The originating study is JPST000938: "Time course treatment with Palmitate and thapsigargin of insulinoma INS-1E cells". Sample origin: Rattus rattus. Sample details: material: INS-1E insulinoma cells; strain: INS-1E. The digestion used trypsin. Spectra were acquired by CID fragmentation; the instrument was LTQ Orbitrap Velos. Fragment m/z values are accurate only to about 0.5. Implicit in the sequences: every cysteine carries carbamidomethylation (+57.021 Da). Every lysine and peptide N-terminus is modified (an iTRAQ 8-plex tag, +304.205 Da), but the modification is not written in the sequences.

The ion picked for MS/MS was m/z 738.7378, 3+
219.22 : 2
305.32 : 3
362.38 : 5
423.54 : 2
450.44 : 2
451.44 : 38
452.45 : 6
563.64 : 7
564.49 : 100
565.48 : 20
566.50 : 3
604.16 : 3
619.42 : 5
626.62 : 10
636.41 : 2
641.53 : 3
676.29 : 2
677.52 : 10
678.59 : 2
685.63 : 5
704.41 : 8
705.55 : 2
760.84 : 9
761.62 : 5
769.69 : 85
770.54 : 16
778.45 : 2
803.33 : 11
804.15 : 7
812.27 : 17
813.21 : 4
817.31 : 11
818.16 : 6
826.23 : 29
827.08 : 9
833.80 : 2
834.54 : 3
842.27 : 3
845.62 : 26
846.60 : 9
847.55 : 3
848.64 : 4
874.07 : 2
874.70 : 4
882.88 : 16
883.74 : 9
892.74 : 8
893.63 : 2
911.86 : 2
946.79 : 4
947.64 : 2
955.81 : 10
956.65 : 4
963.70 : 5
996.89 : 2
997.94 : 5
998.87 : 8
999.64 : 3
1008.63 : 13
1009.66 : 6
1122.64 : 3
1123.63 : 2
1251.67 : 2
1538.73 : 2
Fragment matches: {"y2": 564.49, "b11^2": 769.69, "y1": 451.44, "b12^2": 826.23, "b5": 845.62, "y2 M+1": 565.48, "b13^2": 882.88, "b6": 1008.63, "b12-H2O^2": 817.31, "b8^2": 626.62, "y3": 677.52, "b11-H2O^2 or b11-NH3^2": 760.84, "b5 M+1": 846.60, "b6 M+1": 1009.66, "y1 M+1": 452.45, "b3": 619.42, "y9^2": 685.63, "y6": 963.70, "b1": 362.38, "y5": 848.64, "b7": 1122.64, "y8^2": 604.16, "b8": 1251.67, "b7 M+1": 1123.63, "y3 M+1": 678.59}
Peptide call: GPCIIYNEDNGIIK
Conf.: almost certain, 99%
Competing matches: n/a
Calculated monoisotopic mass: 2213.1976 Da
Precursor error: -2.7 ppm
Explained intensity: 69%
Bonds covered: 10 of 13
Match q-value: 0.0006
Order taken from the database: P2-C3, N10-G11